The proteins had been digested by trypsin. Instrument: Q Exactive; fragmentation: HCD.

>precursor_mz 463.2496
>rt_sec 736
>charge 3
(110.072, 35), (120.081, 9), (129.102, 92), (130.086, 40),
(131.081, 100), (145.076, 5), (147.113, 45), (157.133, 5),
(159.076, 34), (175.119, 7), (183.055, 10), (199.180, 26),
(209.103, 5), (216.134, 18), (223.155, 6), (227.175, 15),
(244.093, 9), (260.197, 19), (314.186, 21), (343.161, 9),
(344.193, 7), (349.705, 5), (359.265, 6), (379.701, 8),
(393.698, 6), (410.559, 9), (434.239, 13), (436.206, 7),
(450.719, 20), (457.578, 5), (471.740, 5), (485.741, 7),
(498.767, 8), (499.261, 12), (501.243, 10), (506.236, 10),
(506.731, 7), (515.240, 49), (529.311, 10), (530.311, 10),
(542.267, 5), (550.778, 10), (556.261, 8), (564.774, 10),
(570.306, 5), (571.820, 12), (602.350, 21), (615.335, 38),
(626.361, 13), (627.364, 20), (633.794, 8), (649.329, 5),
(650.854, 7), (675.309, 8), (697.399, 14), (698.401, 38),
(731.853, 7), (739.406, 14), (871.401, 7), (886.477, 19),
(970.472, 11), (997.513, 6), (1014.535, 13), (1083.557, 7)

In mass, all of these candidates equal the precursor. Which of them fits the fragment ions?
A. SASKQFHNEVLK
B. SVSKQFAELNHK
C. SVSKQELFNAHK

A, which is SASKQFHNEVLK.

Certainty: high
Ion assignments: 131.08: a2+, 129.10: y1-H2O+, 515.24: b9++, 147.11: y1+, 130.09: y1-NH3+, 615.34: y10++, 110.07: imm H, 159.08: b2+, 602.35: y5+, 450.72: b8++, 886.48: y7+, 260.20: y2+, 216.13: SK internal, 739.41: y6+, 434.24: y11+++, 1014.54: y8+, 571.82: y9++, 499.26: y8-NH3++, 564.77: b10++, 506.24: b9-H2O++, 244.09: NE internal, 343.16: NEV internal, 410.56: y10+++, 120.08: imm F, 498.77: y8-H2O++, 556.26: b10-NH3++, 344.19: SKQ internal, 506.73: b9-NH3++, 650.85: y11++, 393.70: b7++, 997.51: y8-NH3+, 359.27: y3+, 649.33: b6+, 457.58: parent-NH3+++